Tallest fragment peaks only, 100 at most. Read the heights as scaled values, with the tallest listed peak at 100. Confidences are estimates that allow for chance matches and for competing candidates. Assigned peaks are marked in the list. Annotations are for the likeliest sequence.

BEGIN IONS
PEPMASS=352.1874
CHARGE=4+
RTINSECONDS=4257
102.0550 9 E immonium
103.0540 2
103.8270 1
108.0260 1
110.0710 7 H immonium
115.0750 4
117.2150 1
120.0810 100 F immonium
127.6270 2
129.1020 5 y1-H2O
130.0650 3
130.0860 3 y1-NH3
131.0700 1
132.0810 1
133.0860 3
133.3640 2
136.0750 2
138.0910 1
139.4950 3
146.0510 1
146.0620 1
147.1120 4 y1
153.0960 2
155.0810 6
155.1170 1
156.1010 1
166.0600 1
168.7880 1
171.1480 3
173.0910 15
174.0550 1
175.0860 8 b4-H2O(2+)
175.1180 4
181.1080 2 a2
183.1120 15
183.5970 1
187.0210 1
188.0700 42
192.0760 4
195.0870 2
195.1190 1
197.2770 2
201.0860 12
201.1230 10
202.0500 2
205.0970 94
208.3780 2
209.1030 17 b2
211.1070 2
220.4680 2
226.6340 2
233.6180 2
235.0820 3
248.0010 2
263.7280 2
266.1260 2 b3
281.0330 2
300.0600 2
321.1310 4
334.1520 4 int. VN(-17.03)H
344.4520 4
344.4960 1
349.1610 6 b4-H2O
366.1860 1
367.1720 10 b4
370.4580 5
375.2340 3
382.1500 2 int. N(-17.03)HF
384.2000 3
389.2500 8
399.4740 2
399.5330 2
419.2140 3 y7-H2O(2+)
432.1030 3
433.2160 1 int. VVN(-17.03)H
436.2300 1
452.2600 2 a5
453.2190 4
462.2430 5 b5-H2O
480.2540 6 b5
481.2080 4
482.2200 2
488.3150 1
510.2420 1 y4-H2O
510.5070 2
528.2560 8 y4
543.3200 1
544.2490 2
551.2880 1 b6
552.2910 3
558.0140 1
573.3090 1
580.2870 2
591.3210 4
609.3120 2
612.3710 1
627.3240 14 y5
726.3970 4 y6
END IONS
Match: AHGTIAEVVN(-17.03)HFK
Confidence in the match: likely
Neutral mass: 1404.720 Da

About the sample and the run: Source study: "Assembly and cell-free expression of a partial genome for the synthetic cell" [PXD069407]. Experimental condition: material: cell-free expression reaction (PURE system); time: 16 h at 37 °C; extract: tryptic digest. Digest: trypsin. Source instrument: Q Exactive.